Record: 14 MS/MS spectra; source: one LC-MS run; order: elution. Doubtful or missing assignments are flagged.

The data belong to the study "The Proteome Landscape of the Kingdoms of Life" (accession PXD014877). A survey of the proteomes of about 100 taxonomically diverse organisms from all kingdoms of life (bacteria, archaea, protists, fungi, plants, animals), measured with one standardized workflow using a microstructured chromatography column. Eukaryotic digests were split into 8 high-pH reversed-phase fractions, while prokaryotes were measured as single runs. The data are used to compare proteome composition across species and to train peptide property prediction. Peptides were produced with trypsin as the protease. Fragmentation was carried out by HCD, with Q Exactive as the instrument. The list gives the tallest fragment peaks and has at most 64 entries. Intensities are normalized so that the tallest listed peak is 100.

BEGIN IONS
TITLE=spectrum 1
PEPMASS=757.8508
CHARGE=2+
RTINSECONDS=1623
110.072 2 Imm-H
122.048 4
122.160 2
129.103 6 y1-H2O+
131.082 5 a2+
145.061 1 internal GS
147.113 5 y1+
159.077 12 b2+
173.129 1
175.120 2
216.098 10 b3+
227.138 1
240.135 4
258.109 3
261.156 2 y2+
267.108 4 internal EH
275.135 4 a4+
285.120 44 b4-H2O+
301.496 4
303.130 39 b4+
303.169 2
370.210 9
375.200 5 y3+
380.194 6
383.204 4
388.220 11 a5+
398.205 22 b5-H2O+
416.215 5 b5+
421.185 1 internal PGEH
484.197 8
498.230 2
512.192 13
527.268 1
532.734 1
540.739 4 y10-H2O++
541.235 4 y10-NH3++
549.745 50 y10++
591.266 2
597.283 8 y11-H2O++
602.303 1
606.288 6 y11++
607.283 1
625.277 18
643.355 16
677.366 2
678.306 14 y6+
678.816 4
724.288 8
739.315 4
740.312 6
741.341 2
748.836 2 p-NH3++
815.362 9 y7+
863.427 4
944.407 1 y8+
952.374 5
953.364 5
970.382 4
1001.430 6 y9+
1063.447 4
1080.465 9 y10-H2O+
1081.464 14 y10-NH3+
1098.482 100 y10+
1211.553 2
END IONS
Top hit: SAGSIPGEHSTDNNK as its M+1 isotope, very strong, 99%
PTMs: none | Molecular formula: C60H96N20O26 | Monoisotopic mass: 1512.6805 Da | Bonds covered: 11 of 14 | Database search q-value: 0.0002

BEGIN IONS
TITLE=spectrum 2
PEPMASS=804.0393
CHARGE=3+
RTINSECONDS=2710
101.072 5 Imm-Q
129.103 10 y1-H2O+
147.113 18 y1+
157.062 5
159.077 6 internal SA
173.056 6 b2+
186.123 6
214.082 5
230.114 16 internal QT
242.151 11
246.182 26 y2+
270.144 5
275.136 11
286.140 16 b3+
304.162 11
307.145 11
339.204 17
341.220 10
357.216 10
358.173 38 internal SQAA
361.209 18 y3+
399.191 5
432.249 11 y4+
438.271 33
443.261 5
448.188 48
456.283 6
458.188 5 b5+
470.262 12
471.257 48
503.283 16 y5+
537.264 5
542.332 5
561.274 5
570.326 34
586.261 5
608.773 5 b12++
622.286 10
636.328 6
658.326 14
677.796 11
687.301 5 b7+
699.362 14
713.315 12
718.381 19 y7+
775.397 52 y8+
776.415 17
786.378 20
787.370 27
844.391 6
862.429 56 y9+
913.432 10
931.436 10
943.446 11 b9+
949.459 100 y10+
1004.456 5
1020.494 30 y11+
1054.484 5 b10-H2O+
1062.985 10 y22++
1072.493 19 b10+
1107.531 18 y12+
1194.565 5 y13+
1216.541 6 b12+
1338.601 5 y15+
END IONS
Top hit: GDLGDQTK(+57.02)AEGSSSASSGSQAADVK, moderate, 70%

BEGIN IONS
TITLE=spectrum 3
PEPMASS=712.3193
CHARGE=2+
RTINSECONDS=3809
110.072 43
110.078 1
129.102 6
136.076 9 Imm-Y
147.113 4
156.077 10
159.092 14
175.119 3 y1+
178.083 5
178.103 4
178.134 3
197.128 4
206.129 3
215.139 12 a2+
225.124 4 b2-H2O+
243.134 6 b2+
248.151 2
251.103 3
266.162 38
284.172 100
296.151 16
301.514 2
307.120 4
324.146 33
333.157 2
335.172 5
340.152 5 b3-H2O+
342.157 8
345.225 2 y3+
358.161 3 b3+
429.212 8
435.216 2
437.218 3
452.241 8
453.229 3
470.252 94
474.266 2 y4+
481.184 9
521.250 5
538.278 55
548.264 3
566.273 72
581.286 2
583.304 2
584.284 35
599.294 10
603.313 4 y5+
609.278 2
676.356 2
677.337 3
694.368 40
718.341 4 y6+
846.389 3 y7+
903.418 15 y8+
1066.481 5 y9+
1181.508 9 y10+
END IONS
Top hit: EIDYGQDEEAVR, strong, 90%
PTMs: none | Molecular formula: C59H90N16O25 | Monoisotopic mass: 1422.6263 Da | Bonds covered: 9 of 11 | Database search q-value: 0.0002 | Peptide ends: one end was not made by the enzyme

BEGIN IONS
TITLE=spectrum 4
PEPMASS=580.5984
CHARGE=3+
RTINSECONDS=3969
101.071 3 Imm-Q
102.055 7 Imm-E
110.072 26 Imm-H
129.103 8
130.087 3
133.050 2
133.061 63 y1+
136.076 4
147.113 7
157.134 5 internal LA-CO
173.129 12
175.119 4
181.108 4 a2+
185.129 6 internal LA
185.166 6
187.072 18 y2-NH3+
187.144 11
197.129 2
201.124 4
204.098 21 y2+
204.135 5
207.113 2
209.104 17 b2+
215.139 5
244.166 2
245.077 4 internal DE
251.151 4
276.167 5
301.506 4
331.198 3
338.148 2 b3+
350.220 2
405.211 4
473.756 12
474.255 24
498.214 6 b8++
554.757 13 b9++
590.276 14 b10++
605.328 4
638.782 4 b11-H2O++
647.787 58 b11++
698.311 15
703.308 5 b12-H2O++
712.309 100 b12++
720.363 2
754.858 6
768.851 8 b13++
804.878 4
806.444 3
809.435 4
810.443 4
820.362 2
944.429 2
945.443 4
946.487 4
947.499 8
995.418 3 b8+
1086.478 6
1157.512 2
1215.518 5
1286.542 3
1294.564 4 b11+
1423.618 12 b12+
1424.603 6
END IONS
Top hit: HAEQERDELADEIAN, very strong, 99%
PTMs: none | Molecular formula: C70H110N22O30 | Monoisotopic mass: 1738.7758 Da | Bonds covered: 9 of 14 | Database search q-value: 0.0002 | Peptide ends: one end was not made by the enzyme

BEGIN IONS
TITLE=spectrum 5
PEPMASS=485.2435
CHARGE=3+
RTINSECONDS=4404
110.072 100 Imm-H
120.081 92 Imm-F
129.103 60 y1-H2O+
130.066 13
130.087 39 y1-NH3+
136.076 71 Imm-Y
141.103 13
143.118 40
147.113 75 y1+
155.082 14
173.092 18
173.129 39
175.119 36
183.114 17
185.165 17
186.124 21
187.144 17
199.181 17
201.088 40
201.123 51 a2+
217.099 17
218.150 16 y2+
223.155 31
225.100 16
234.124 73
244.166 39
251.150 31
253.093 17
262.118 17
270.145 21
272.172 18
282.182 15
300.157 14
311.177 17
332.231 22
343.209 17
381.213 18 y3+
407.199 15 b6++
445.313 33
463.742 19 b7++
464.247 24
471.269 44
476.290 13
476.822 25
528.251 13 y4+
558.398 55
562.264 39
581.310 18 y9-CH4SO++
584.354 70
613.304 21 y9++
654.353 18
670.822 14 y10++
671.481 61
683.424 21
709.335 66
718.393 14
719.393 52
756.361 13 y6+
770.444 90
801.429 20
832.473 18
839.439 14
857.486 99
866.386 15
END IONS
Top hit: IDHK(+57.02)FDLM(+15.99)YAK, very weak, 30%; LDHK(+57.02)FDLM(+15.99)YAK, very weak, 30%; IDH(+57.02)KFDLM(+15.99)YAK, very weak, 15%

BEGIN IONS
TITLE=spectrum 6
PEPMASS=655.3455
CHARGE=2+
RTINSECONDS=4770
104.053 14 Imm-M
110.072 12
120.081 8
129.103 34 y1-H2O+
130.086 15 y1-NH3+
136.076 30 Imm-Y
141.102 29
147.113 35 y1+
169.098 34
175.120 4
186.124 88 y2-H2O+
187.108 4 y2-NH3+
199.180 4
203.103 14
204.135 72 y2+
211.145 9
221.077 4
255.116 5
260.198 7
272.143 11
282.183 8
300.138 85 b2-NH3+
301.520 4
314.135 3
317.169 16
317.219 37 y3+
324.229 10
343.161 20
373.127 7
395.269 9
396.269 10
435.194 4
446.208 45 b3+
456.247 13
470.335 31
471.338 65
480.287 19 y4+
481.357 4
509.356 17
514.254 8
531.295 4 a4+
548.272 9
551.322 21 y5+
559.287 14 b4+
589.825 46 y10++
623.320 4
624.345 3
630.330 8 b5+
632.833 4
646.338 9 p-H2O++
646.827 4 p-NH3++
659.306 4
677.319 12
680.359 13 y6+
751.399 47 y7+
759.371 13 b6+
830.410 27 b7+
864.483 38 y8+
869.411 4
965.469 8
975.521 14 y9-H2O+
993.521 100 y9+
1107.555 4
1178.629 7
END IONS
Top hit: MK(+57.02)EIAEAYLGK, moderate, 75%

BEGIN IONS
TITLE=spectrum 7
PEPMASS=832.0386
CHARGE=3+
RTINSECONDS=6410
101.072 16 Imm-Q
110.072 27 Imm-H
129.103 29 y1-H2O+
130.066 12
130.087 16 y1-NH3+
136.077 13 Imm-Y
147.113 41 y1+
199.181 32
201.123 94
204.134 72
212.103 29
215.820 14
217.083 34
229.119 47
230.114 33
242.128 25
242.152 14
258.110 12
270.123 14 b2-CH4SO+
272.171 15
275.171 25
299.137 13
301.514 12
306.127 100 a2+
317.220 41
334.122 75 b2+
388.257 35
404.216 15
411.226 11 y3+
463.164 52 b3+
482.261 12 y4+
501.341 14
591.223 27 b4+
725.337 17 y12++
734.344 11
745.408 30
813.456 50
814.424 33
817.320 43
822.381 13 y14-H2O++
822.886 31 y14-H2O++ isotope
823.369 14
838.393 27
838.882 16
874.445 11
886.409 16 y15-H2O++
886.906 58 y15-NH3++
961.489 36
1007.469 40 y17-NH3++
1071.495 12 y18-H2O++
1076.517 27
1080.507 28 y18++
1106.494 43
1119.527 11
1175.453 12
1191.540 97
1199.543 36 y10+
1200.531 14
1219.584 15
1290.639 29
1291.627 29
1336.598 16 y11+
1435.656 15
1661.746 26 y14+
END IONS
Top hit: M(+15.99)WEQIQPDLHTNDQC(+57.02)VATYK as its M+1 isotope, weak, 55%; M(+15.99)WEQIQ(+0.98)PDLHTNDQC(+57.02)VATYK, very weak, 35%
Deamidation and a 13C precursor both add about 1 Da.

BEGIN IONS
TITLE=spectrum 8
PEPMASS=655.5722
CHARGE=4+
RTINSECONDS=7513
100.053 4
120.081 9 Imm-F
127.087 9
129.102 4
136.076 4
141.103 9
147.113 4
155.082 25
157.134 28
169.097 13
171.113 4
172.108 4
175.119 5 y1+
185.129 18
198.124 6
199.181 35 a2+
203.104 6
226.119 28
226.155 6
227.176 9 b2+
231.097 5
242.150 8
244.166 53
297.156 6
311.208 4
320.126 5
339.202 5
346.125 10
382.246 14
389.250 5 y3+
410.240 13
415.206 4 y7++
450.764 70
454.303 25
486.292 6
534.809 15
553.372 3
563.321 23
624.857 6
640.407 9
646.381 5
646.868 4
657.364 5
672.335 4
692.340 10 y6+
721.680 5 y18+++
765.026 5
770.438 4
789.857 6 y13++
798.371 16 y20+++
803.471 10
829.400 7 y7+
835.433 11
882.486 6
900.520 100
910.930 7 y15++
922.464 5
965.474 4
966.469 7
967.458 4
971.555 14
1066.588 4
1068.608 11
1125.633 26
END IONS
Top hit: LITEDVQGK(+57.02)NC(+57.02)LTNFHGMDLTR, very weak, 35%

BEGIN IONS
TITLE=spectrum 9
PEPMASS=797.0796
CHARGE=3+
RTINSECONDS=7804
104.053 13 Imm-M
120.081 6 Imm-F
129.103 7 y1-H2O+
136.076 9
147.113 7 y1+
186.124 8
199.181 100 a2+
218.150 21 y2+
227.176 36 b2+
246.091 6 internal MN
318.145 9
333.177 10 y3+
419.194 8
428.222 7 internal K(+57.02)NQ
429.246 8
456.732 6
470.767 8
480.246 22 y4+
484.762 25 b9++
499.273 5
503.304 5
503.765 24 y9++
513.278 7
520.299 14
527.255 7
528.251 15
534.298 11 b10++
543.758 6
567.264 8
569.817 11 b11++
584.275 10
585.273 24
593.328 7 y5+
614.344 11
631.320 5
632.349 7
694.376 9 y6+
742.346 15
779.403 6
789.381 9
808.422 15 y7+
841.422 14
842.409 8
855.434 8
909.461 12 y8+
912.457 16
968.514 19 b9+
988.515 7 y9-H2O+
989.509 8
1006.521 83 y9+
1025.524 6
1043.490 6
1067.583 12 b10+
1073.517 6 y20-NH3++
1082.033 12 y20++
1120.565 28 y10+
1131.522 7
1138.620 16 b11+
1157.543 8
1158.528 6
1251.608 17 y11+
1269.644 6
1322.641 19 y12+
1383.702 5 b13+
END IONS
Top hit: LIGDAAK(+57.02)NQVAMNPTNTIFDAK, moderate, 65%

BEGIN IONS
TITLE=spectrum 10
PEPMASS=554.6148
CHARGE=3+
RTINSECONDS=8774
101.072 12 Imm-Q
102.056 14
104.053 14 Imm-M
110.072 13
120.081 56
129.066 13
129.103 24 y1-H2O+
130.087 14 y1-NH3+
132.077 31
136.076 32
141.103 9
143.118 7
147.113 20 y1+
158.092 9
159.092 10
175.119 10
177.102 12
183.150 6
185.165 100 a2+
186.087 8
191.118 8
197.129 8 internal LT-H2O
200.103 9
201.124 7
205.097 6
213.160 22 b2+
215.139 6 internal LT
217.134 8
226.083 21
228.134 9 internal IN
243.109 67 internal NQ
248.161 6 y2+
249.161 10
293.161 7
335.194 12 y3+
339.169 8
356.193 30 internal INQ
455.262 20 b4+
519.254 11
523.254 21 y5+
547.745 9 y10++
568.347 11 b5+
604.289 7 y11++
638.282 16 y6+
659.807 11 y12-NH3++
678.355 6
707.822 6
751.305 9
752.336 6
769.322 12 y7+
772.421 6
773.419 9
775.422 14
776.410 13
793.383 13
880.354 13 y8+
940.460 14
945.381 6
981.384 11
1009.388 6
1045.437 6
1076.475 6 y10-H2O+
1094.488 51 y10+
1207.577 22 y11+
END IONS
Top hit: VINQILTE(-18.01)MDGMSTK, moderate, 65%; VINQILT(-18.01)EMDGMSTK, very weak, 25%
The doubt is over which residue is modified.

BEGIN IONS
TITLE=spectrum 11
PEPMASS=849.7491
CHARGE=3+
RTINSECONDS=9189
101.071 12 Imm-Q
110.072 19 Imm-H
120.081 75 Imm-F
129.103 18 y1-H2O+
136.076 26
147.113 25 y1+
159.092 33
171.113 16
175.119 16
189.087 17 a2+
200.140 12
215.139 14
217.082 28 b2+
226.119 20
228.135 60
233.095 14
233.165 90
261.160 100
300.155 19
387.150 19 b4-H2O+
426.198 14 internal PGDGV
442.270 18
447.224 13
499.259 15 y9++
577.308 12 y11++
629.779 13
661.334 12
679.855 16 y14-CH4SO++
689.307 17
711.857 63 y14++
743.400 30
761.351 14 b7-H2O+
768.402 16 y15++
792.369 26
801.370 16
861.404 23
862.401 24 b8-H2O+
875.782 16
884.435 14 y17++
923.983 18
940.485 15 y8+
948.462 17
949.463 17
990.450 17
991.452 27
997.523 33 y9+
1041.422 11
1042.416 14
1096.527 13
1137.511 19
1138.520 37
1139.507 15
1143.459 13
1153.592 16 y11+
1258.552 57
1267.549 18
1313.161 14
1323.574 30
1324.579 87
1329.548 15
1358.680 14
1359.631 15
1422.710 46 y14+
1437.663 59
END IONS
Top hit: SESTFQVTMLPGDGVGPELM(+15.99)HAVK as its M+1 isotope, strong, 90%
PTMs: oxidation on M20 | Molecular formula: C110H176N28O37S2 | Monoisotopic mass: 2545.2193 Da | Bonds covered: 8 of 23 | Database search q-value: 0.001

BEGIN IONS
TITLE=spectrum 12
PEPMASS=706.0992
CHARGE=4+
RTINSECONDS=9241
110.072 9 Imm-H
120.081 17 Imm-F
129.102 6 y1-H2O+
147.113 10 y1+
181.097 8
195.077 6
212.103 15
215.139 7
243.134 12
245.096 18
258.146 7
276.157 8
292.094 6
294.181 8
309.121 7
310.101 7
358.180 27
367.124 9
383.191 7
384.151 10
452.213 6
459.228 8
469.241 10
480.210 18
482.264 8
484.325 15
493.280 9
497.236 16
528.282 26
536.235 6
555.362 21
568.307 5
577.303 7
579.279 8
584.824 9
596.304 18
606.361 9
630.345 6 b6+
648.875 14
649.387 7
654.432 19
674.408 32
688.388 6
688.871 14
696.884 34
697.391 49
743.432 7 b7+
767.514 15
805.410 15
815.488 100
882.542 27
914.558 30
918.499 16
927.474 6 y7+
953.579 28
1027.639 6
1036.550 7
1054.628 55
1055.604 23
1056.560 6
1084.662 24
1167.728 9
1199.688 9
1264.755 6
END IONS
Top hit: KTDSVVIFSGEGSDELTQGYIYFHK as its M+1 isotope, very weak, 35%

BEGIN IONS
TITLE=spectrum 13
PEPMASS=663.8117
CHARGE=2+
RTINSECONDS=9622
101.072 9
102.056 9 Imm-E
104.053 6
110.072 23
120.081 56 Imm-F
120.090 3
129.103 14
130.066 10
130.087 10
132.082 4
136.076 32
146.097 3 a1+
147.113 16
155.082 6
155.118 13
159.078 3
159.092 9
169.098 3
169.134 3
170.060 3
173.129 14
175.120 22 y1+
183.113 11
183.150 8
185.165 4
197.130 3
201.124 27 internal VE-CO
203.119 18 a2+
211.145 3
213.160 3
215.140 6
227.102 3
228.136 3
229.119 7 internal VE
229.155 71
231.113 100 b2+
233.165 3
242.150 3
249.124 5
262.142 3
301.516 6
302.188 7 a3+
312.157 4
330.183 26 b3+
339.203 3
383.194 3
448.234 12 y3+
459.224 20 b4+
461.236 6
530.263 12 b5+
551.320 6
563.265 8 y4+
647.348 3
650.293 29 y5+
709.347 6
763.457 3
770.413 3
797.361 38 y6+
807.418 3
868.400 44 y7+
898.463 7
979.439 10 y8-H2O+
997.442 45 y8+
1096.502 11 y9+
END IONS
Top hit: (+26.02)-FGVEAFSDC(+57.02)LR, strong, 90%
PTMs: an acetaldehyde adduct on the N-terminus and carbamidomethylation on C9 | Monoisotopic mass: 1325.6074 Da | Bonds covered: 8 of 10 | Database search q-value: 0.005

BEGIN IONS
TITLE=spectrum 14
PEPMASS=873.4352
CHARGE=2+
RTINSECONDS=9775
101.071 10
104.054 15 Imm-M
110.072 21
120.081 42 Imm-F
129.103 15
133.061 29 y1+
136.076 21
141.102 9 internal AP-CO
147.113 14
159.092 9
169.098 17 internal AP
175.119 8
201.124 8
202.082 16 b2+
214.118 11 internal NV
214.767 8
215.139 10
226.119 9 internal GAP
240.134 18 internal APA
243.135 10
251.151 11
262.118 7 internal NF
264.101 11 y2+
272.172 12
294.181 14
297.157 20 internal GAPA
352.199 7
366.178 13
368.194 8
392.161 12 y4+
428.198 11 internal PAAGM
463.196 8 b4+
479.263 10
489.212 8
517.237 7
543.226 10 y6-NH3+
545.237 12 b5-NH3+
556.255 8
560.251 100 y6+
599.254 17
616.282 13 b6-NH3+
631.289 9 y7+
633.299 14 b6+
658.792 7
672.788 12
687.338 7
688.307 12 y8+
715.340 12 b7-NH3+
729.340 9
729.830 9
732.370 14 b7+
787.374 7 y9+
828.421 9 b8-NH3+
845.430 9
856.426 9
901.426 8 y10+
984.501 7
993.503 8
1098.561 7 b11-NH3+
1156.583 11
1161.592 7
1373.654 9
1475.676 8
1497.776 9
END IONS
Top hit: SNFNVAVLNVGAPAAGMN, very strong, 98%
PTMs: none | Molecular formula: C75H120N22O24S | Monoisotopic mass: 1744.8567 Da | Bonds covered: 12 of 17 | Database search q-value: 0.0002 | Peptide ends: one end was not made by the enzyme